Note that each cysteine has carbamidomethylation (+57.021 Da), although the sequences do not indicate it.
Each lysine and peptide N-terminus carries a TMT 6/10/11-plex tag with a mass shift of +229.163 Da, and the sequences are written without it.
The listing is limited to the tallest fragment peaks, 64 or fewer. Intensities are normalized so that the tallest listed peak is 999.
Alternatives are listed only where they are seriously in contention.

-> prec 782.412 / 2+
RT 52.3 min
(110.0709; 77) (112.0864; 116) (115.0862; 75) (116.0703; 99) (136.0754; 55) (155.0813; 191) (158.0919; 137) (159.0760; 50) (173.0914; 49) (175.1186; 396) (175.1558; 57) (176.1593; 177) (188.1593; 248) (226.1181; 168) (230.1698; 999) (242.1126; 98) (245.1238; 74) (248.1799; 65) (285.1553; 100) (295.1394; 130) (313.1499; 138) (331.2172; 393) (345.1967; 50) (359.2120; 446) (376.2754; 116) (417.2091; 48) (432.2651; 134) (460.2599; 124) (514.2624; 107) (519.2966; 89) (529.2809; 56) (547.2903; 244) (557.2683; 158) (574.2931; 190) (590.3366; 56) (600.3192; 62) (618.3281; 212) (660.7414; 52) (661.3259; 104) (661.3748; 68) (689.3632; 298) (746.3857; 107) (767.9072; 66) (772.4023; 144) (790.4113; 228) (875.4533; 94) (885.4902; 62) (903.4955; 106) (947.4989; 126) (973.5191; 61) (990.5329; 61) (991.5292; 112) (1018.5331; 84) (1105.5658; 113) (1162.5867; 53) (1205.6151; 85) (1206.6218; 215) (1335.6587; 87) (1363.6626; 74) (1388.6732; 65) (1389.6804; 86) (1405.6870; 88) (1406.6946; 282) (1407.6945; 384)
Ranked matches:
1) ETSAATLSPGASSR | almost certain, 99%
PTMs: only the fixed ones | Chemical formula: C61[13C]4H111N18[15N]O25 | Matched intensity: 63% | Cleavages seen: 9 of 13 | Protein's organism: Homo sapiens | Observed mass: 1562.809 Da | Order not fixed by the main ion series: P9-S13
Ion assignments: 112.0864 = R-NH3 immonium | 155.0813 = int. PG | 158.0919 = y1-NH3 | 159.0760 = int. SA | 173.0914 = int. AT | 175.1186 = y1 | 226.1181 = int. PGA | 230.1698 = cleaved tag | 242.1126 = int. SPG | 245.1238 = y2-NH3 | 313.1499 = int. SPGA | 331.2172 = a1 | 359.2120 = b1 | 432.2651 = a2 | 460.2599 = b2 | 519.2966 = a3 | 529.2809 = b3-H2O | 547.2903 = b3 | 557.2683 = y6-NH3 | 574.2931 = y6 | 590.3366 = a4 | 600.3192 = b4-H2O | 618.3281 = b4 | 661.3259 = y7 | 661.3748 = a5 | 689.3632 = b5 | 772.4023 = b6-H2O | 790.4113 = b6 | 875.4533 = y9 | 885.4902 = b7-H2O | 903.4955 = b7 | 990.5329 = b8 | 1205.6151 = y13

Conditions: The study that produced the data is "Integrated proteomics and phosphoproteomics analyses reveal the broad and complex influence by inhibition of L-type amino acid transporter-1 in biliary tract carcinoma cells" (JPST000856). The sample derives from Homo sapiens. The sample: strain: KKU-213; material: biliary tract cancer cells; extract: whole proteome. Protease used: trypsin. Note that the instrument was Q Exactive.